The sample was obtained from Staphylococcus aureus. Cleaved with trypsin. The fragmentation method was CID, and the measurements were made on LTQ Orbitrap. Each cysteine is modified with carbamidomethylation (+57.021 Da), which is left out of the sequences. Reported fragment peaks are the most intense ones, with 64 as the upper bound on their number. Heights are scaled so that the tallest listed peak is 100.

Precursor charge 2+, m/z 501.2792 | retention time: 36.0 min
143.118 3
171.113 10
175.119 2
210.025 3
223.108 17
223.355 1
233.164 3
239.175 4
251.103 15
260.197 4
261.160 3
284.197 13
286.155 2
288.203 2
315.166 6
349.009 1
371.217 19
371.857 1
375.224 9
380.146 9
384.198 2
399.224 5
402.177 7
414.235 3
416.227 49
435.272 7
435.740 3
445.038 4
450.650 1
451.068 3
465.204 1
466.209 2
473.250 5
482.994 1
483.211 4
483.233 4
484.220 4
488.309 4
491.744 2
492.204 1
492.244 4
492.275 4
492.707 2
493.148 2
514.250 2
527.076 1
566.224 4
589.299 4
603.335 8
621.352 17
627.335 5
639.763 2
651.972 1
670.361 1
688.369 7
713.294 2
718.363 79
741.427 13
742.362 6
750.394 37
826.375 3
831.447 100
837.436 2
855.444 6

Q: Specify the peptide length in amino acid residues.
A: It has 9 residues.

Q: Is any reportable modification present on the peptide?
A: Modifications to report: none.

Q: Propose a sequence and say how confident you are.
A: GLIDDIDLK
Confidence: near certain

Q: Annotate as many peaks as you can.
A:
a2	143.12
b2	171.11
y2	260.20
b3	284.20
y3	375.22
b4	399.22
y7 2+	416.23
y4	488.31
precursor-H2O 2+	492.28
b5	514.25
y5	603.34
b6	627.34
y6	718.36
b7	742.36
y7	831.45
b8-H2O	837.44
b8	855.44

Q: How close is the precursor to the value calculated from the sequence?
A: -0.2 ppm, based on a calculated m/z of 501.2793.

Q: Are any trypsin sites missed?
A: None.